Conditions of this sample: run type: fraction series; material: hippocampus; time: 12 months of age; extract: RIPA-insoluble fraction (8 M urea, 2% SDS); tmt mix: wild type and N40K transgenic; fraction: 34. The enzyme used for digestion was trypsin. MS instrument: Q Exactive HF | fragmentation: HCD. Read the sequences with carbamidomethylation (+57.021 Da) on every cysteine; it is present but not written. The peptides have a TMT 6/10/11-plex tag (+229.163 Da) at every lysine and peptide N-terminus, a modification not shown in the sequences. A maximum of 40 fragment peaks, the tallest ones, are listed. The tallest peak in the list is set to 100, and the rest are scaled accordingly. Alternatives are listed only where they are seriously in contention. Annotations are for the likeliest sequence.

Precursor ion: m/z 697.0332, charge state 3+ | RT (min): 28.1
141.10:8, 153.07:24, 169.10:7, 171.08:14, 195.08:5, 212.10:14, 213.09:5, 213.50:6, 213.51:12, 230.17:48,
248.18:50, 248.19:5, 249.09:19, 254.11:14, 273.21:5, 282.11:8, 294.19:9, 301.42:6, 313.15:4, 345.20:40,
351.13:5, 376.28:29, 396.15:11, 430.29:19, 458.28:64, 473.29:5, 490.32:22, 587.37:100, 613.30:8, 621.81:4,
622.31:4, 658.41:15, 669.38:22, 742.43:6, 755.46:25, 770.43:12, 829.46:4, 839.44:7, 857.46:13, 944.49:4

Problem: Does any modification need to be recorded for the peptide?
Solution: Yes. To report: oxidation on M8.

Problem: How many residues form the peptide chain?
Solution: 15 residues.

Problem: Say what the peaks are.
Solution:
376.28,y1 +K
490.32,y2 +N
587.37,y3 +P
294.19,y3++
658.41,y4 +A
755.46,y5 +P
345.20,b1 +D
458.28,b2 +I
669.38,b4 +PN
770.43,b5 +T
857.46,b6 +S
944.49,b7 +S
473.29,y2-NH3
839.44,b6-H2O
430.29,a2
742.43,a5
829.46,a6
141.10,internal PA-CO
169.10,internal PA
212.10,internal PN
313.15,internal PNT
230.17,intact tag

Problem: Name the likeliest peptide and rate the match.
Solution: {"DIPNTSSM[Oxidation]ENPAPNK": "strong, 90%"}

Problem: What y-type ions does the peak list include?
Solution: y1, y2, y3, y4 and y5.

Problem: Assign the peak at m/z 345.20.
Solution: m/z 345.20 corresponds to b1, i.e. the first residue (D), charge 1+.

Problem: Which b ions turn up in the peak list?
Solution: b1, b2, b4, b5, b6 and b7.

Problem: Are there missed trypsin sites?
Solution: No.